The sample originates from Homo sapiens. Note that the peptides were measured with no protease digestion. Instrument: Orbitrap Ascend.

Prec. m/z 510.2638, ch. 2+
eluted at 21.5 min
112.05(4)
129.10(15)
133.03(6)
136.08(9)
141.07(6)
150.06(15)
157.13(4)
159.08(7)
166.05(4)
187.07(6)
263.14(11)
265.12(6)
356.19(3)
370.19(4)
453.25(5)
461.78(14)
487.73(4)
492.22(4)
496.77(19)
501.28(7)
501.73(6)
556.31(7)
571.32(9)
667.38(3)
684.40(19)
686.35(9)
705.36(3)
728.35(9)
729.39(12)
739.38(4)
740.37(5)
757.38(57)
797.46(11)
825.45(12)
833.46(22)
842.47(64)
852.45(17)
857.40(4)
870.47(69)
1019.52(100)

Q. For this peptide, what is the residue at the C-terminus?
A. Methionine, i.e. M.

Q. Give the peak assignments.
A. 150.06 [y1 +M]; 263.14 [y2 +L]; 705.36 [y6]; 833.46 [y7 +K]; 187.07 [b2 +GE]; 686.35 [b6]; 757.38 [b7 +A]; 870.47 [b8 +L]; 739.38 [b7-H2O]; 740.37 [b7-NH3]; 370.19 [b7-H2O²⁺]; 852.45 [b8-H2O]; 159.08 [a2]; 729.39 [a7]; 842.47 [a8]; 1019.52 [parent]

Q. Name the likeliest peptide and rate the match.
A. GEKKNEALM, 0.99

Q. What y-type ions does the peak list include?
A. y1, y2, y6 and y7.

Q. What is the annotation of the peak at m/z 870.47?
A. At m/z 870.47: b8, corresponding to the first 8 residues (GEKKNEAL), charge 1+.

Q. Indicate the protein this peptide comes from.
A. PHD finger protein 3 (PHF3, Q92576), residues 266 to 274.

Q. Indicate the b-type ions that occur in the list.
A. b2, b6, b7 and b8.